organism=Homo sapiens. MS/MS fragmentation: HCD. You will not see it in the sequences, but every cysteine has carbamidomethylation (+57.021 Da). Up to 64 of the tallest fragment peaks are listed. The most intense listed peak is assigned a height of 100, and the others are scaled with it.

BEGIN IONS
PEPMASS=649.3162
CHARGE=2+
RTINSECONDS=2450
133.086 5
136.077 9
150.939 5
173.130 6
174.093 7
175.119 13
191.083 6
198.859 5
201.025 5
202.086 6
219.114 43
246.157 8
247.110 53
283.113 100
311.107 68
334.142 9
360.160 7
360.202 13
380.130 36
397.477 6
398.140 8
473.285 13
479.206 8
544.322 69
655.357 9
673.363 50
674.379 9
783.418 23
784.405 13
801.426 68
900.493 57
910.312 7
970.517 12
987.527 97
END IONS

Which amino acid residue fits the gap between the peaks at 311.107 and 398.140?
Observed difference: 87.033. Matching residue: serine (S). Residue mass: 87.032.

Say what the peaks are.
y1 +R 175.12
y2 +A 246.16
y3 +N 360.20
y4 +L 473.29
y5 +A 544.32
y6 +E 673.36
y7 +Q 801.43
y8 +V 900.49
y9 +S 987.53
b2 +M[+15.9949]Y 311.11
b3 +S 398.14
y6-H2O 655.36
y7-H2O 783.42
y7-NH3 784.41
b2-CH4SO 247.11
b3-CH4SO 334.14
b3-H2O 380.13
a2 283.11
imm. Y 136.08

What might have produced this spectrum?
M[+15.9949]YSVQEALNAR (0.99)

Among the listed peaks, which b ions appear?
b2 and b3.

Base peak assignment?
The annotation at m/z 283.113 is a2, which stands for the first 2 residues (MY), charge 1+, minus CO.

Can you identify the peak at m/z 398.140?
The ion at m/z 398.140 is b3, corresponding to the first 3 residues (MYS), charge 1+.

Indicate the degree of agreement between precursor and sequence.
From the calculated m/z, 649.3139, an error of +3.6 ppm follows.